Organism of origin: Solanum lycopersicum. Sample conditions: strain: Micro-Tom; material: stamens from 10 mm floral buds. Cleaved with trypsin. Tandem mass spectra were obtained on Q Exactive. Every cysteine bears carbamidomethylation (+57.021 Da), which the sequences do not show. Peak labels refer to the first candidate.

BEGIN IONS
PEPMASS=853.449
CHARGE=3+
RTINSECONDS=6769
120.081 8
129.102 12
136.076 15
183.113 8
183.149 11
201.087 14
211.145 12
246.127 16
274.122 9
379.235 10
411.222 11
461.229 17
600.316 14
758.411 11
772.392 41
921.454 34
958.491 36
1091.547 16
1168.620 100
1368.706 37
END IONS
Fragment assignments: y3 +TYK 411.222 | y6 +FVD 772.392 | y8 +SV 958.491 | y10 +PL 1168.620 | y12 +AE 1368.706 | b2 +CI 274.122 | b5 +VQV 600.316 | b8 +SYA 921.454 | b10 +IG 1091.547 | y1-H2O 129.102 | a2 246.127 | internal PL-CO 183.149 | internal AE 201.087 | internal PL 211.145 | imm. F 120.081 | imm. Y 136.076
Rank 1: CIVQVSYAIGVAEPLSVFVDTYK, probability 90%
Theoretical neutral mass: 2557.3138 Da
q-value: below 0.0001
Measured neutral mass: 2557.325 Da
Stretches of unproven order: C1-I2, V3-V5, S6-A8, I9-G10, A12-E13, P14-L15, S16-V17, F18-D20, T21-K23